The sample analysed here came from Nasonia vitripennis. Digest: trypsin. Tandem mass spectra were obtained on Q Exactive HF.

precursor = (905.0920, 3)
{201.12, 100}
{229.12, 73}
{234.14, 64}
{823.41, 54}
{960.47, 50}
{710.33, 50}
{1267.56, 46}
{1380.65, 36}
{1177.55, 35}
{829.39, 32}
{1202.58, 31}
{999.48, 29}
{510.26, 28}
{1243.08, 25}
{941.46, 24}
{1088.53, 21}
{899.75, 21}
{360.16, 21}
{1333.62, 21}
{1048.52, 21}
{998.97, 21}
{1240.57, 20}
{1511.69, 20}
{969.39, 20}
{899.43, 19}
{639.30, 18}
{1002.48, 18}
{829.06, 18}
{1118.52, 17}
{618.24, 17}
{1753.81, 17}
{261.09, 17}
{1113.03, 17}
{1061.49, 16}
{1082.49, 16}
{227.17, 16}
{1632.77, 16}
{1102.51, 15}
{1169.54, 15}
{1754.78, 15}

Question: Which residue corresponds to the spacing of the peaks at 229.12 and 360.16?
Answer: gap=131.04; residue=methionine (M); residue mass=131.04

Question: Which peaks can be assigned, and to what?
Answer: 234.14 (y2 +SK) | 510.26 (y4 +FE) | 639.30 (y5 +E) | 710.33 (y6 +A) | 823.41 (y7 +L) | 960.47 (y8 +H) | 1088.53 (y9 +Q) | 1202.58 (y10 +N) | 1333.62 (y11 +M) | 941.46 (y16++) | 998.97 (y17++ +D) | 1048.52 (y18++ +V) | 1113.03 (y19++ +E) | 1177.55 (y20++ +E) | 1243.08 (y21++ +M) | 829.06 (y21+++) | 229.12 (b2 +DL) | 360.16 (b3 +M) | 618.24 (b5 +EE) | 969.39 (b8 +VDH) | 1082.49 (b9 +L) | 1267.56 (b11 +NA) | 1380.65 (b12 +L) | 1511.69 (b13 +M) | 1753.81 (b15 +NQ) | 1002.48 (b17++ +HL) | 1102.51 (b19++ +AE) | 1240.57 (b21++ +FE) | 201.12 (a2) | 899.43 (precursor-NH3+++) | 261.09 (int ME) | 829.39 (y21+++ M+1) | 999.48 (y17++ M+1)

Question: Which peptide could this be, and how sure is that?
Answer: DLMEEVDHLNALMNQHLAEFESK
How sure: 0.99
Competing matches: none close